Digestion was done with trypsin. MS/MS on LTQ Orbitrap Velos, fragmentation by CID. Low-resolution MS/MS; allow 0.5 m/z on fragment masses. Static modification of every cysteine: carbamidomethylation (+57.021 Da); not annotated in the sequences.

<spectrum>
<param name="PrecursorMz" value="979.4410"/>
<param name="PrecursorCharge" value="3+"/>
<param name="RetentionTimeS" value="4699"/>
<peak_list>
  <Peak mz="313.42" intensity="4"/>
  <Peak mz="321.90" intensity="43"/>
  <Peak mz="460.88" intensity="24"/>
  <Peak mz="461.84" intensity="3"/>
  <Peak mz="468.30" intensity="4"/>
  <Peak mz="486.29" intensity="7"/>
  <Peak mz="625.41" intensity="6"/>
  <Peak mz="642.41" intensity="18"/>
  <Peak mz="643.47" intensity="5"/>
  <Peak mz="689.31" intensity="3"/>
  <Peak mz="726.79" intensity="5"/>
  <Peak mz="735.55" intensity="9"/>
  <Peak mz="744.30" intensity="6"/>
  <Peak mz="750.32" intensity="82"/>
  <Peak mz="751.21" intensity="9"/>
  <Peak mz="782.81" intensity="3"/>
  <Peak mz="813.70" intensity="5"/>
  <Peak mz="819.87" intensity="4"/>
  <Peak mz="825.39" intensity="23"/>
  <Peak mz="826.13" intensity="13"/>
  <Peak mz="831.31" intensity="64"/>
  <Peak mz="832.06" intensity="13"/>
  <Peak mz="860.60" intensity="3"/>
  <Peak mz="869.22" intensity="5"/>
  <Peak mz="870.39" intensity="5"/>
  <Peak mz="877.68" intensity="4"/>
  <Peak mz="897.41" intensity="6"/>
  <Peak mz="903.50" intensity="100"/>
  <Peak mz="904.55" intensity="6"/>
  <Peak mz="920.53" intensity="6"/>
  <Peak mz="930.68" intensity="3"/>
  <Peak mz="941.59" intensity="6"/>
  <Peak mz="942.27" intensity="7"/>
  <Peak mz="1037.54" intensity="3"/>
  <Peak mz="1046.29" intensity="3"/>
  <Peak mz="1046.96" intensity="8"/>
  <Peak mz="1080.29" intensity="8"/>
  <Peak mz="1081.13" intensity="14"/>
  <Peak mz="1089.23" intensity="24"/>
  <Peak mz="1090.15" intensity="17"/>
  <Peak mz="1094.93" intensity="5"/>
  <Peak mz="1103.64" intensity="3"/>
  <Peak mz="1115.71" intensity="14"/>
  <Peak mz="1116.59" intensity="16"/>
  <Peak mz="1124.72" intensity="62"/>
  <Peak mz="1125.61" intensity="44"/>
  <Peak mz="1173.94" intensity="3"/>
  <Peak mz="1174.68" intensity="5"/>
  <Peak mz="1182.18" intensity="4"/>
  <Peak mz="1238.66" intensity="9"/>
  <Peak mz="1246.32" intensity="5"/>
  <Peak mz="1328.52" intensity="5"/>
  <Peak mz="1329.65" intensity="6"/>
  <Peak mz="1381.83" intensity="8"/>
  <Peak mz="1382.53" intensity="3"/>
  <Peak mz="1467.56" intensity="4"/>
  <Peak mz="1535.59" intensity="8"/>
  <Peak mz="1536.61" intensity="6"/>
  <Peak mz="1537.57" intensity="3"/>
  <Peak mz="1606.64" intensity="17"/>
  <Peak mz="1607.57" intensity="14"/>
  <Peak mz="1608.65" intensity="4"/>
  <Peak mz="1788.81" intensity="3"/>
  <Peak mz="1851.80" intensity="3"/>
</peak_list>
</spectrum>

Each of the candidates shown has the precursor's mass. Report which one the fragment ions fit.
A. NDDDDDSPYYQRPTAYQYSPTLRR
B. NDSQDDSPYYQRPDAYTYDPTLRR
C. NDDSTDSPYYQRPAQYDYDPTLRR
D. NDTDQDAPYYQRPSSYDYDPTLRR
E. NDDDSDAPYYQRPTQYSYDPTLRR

Option D.

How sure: 0.99
Matched peaks:
y5(2+) 321.90
y7(2+) 460.88
y5-NH3 625.41
y5 642.41
b6 689.31
y12(2+) 735.55
y18(3+) 750.32
y13(2+) 813.70
y20-H2O(3+) or y20-NH3(3+) 825.39
b14(2+) 826.13
y20(3+) 831.31
y14(2+) 877.68
y22(3+) or y7-NH3 903.50
y7 920.53
y23(3+) 941.59
y17-H2O(2+) 1080.29
y17(2+) 1089.23
y18-H2O(2+) 1115.71
y18(2+) 1124.72
y19(2+) 1182.18
y20(2+) 1246.32
b23(2+) 1381.83
b12 1467.56